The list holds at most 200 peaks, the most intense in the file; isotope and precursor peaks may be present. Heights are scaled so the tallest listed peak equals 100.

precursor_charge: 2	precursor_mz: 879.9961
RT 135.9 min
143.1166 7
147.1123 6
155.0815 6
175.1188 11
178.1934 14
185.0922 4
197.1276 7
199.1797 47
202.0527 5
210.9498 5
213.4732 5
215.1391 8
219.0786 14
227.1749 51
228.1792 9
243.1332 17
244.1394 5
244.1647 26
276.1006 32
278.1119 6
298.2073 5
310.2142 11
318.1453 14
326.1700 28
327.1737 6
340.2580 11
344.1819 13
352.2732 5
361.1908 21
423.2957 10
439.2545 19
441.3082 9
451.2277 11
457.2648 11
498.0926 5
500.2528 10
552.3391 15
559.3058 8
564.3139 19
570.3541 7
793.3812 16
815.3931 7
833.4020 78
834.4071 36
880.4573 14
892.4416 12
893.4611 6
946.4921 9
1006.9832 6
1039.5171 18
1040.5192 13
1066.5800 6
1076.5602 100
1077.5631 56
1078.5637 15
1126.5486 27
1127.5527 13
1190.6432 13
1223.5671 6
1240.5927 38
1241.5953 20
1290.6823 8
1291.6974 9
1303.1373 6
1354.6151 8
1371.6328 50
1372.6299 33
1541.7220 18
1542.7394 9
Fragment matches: 147.1123 = y1 +K | 244.1647 = y2 +P | 559.3058 = y5 +SLD | 1076.5602 = y10 | 1290.6823 = y12 +TL | 227.1749 = b2 +LL | 340.2580 = b3 +L | 552.3391 = b5-H2O | 199.1797 = a2 | 318.1453 = int PGY | 326.1700 = int LDP | 344.1819 = int LET | 457.2648 = int LLET | 228.1792 = b2+i | 327.1737 = int LDP+i | 1077.5631 = y10+i | 1078.5637 = y10+2i
Rank 1: LLLETLPGYSLSLDPK 99%
PTMs: none
Share of listed intensity explained: 36%
Bonds covered: 7 of 15
Protein: Trafficking protein particle complex subunit 9 (TRAPPC9, Q96Q05)
Species: Homo sapiens
Measured neutral mass: 1757.978 Da
Stretches of unproven order: T5-L6, P7-L11, S12-D14

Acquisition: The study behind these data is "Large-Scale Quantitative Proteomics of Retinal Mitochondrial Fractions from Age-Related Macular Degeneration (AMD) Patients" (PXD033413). Material from Homo sapiens was analysed. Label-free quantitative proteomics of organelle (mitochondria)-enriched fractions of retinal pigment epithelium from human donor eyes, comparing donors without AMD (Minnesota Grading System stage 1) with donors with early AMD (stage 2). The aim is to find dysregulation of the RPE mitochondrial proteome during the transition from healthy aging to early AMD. Recorded for this sample: material: retinal pigment epithelium, organelle-enriched fraction; clinical group: early AMD (Minnesota Grading System stage 2). Proteins were cut into peptides with trypsin. Instrument used: Orbitrap Fusion Lumos.